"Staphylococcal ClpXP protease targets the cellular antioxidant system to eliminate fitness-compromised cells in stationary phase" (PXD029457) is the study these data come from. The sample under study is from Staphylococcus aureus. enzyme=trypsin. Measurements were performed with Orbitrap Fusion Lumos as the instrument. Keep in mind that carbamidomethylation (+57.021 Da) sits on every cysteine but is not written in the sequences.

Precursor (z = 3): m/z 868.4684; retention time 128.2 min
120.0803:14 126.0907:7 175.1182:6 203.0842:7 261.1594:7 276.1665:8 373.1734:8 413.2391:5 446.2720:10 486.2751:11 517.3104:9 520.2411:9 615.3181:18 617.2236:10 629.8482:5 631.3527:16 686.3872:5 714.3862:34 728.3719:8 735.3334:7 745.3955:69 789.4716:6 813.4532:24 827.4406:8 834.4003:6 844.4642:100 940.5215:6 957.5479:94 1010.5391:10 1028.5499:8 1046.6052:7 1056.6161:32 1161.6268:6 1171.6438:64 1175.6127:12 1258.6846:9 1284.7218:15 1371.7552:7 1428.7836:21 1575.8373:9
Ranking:
1) AMIK(ac)EVVSQFGSLDVLVNNAGITR (0.85)
Modifications: acetylation on K4
Elemental formula: C114H191N31O36S
Calculated mass: 2602.3789 Da
Precursor mass error: +1.7 ppm
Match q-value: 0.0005
Protein: 3-oxoacyl-[acyl-carrier-protein] reductase FabG (fabG, P0A0H9)
Protein's organism: Staphylococcus aureus
Neutral mass: 2602.383 Da
Residues the ladder does not order: A1-M2, I3-K4, S8-Q9, G21-I22
Peak assignments:
120.0803,immonium F
126.0907,immonium K(ac)-NH3
175.1182,y1
203.0842,b2
276.1665,y2
373.1734,int(GSLD)
413.2391,int(IK(ac)E)
446.2720,y4
486.2751,b4
517.3104,y5
615.3181,b5
631.3527,y6
686.3872,y13++
714.3862,b6
728.3719,y7-NH3
745.3955,y7
813.4532,b7
827.4406,y8-NH3
844.4642,y8
940.5215,y9-NH3
957.5479,y9
1010.5391,b9-H2O
1028.5499,b9
1056.6161,y10
1171.6438,y11
1175.6127,b10
1284.7218,y12
1371.7552,y13
1428.7836,y14
1575.8373,y15